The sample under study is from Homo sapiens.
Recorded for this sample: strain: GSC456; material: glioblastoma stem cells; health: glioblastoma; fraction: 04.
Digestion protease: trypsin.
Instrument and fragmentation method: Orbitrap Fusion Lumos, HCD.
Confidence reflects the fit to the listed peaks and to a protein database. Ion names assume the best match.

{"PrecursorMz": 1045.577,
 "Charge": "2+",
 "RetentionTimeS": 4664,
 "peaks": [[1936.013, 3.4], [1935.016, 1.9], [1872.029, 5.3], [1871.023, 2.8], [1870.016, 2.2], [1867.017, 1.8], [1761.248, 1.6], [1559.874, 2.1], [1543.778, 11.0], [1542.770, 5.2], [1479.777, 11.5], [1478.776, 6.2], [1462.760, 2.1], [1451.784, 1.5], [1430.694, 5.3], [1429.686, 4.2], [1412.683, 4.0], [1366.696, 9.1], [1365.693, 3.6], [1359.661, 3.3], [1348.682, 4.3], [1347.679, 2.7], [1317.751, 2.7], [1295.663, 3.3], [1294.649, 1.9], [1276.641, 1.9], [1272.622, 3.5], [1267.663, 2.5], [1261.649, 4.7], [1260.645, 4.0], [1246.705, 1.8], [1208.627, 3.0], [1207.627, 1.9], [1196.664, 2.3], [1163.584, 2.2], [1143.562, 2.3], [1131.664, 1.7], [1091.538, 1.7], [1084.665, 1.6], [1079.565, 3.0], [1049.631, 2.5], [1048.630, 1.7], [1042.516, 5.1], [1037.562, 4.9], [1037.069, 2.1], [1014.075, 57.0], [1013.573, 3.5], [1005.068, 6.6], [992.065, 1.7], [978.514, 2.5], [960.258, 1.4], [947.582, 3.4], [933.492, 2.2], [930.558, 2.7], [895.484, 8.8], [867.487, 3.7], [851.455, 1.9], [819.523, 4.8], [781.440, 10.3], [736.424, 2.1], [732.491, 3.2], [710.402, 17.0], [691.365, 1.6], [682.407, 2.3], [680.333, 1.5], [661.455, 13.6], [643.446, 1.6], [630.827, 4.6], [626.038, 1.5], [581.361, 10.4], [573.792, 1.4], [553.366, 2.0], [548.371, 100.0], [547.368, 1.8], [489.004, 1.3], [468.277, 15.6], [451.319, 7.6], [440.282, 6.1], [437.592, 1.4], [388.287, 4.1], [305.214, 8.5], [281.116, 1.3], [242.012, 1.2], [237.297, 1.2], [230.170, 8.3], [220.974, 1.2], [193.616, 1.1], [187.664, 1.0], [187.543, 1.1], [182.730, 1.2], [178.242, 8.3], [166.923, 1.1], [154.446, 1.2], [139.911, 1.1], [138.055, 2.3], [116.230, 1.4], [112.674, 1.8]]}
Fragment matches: 451.319 (y(1)); 548.371 (y(2)); 661.455 (y(3)); 732.491 (y(4)); 819.523 (y(5)); 947.582 (y(6)); 1048.630 (y(7)); 468.277 (b(1)); 581.361 (b(2)); 710.402 (b(3)); 781.440 (b(4)); 895.484 (b(5)); 1042.516 (b(6)); 1143.562 (b(7)); 1429.686 (b(10)); 1542.770 (b(11)); 643.446 (y(3)-H2O); 930.558 (y(6)-NH3); 1131.664 (y(8)-CH4SO); 978.514 (b(6)-CH4SO); 1079.565 (b(7)-CH4SO); 1207.627 (b(8)-CH4SO); 1294.649 (b(9)-CH4SO); 1365.693 (b(10)-CH4SO); 1478.776 (b(11)-CH4SO); 440.282 (a(1)); 553.366 (a(2)); 682.407 (a(3)); 867.487 (a(5)); 1013.573 (precursor-CH4SO 2+); 1037.069 (precursor-NH3 2+); 305.214 (whole tag); 1037.562 (precursor-NH3 2+ isotope); 1430.694 (b(10) isotope)
Leading candidate: (tmtpro)-YLEANM(ox)TQSALPK(tmtpro) [99%]
Formula: C80[13C]14H154N18[15N]4O28S | Explained intensity: 54% | Protein match: Obg-like ATPase 1 (OLA1, Q9NTK5) | Organism: Homo sapiens | Precursor neutral mass: 2089.139 Da | Residues whose order the peaks leave open: none